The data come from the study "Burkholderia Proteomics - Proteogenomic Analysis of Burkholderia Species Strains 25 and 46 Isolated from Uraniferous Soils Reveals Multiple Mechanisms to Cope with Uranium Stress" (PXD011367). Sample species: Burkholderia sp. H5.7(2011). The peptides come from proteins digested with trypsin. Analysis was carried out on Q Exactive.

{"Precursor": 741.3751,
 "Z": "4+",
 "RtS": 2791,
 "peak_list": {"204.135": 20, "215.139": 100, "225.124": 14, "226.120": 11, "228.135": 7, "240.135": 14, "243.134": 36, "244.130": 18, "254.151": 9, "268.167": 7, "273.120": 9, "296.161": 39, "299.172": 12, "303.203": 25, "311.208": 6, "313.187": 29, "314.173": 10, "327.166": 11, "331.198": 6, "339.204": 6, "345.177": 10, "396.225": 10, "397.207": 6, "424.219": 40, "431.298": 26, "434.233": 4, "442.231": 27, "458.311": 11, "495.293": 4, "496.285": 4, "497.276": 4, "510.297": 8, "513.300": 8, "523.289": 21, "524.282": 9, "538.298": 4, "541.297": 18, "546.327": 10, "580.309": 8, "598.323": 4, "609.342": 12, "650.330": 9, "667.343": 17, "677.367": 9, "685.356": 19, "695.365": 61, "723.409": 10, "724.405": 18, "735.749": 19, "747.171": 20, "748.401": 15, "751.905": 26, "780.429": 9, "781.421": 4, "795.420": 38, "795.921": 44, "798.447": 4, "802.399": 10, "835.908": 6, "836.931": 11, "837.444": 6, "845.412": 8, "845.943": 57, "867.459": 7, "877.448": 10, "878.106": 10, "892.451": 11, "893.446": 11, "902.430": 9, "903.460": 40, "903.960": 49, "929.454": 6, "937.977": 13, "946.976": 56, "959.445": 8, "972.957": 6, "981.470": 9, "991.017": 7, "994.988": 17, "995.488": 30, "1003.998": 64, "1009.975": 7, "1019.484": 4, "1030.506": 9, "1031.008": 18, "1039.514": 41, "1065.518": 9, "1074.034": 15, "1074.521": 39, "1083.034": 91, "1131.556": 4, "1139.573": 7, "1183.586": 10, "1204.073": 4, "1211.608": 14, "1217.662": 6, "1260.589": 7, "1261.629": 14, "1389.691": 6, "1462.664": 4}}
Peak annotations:
y2: 204.135
a2: 215.139
b2-H2O: 225.124
int QV: 228.135
b2: 243.134
int DK: 244.130
int SAN: 273.120
b3-H2O: 296.161
int AQV: 299.172
y3: 303.203
int IAQ: 313.187
b3: 314.173
int GSIS: 345.177
b4-H2O: 424.219
y4: 431.298
b4: 442.231
b5-H2O: 523.289
b5: 541.297
y5: 546.327
b6-H2O: 580.309
b6: 598.323
y11^2: 609.342
b7-H2O: 667.343
y6: 677.367
b7: 685.356
y13^2: 695.365
y7: 748.401
y14^2: 751.905
b8-H2O: 780.429
b8-NH3: 781.421
y15^2: 795.420
y15^2 M+1: 795.921
b8: 798.447
y16-H2O^2: 836.931
y16^2: 845.943
b9-H2O: 867.459
y8: 877.448
y17^2: 903.460
y17^2 M+1: 903.960
y18-H2O^2: 937.977
y18^2: 946.976
y19-H2O^2: 994.988
y19-NH3^2: 995.488
y19^2: 1003.998
y20-H2O^2: 1030.506
y20-NH3^2: 1031.008
y20^2: 1039.514
y21-H2O^2: 1074.034
y21-NH3^2: 1074.521
y21^2: 1083.034
y22^2: 1139.573
y24^2: 1211.608
y11: 1217.662
First choice: EIAQVGSISANSDTSIGDRIAEAMDKVGK (99%)
Theoretical neutral mass: 2961.4713 Da | Bond coverage: 23 of 28 | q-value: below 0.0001 | Source protein: Chaperonin GroEL (groEL, A0A081VBU0) | Position in protein: 143-171